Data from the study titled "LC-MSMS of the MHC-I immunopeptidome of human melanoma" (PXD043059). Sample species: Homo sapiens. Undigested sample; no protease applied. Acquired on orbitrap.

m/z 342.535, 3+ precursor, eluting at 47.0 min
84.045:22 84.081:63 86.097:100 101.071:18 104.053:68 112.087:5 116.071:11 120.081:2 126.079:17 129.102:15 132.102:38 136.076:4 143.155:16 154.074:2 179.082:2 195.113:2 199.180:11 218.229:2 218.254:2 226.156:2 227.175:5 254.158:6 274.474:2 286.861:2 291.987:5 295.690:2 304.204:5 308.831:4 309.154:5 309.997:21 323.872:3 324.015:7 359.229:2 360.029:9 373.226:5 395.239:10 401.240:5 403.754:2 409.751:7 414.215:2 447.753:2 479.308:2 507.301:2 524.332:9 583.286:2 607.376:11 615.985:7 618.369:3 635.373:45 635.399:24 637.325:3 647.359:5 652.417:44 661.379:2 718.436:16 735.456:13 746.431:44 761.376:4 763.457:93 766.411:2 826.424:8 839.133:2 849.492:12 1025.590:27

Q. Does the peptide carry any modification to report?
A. No, there is none to report.

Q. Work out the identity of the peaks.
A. L/I immonium at 86.097 | b7 at 763.457 | M immonium at 104.053 | K-NH3 immonium at 84.081 | b7-NH3 at 746.431 | y1 at 132.102 | parent at 1025.590 | b6 at 635.399 | Q-NH3 immonium at 84.045 | Q immonium at 101.071 | b7-H2O(2+) at 373.226 | R-NH3 immonium at 112.087 | b6-NH3 at 618.369 | b4 at 479.308 | internal PRPGV at 507.301 | b8(2+) at 447.753 | b2 at 226.156

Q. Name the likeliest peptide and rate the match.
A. KPRPGVQML
Confidence: 99%

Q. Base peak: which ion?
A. m/z 86.097, ion L/I immonium, the immonium ion of leucine or isoleucine.

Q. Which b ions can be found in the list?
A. b2, b4, b6, b7 and b8.

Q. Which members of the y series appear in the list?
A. y1.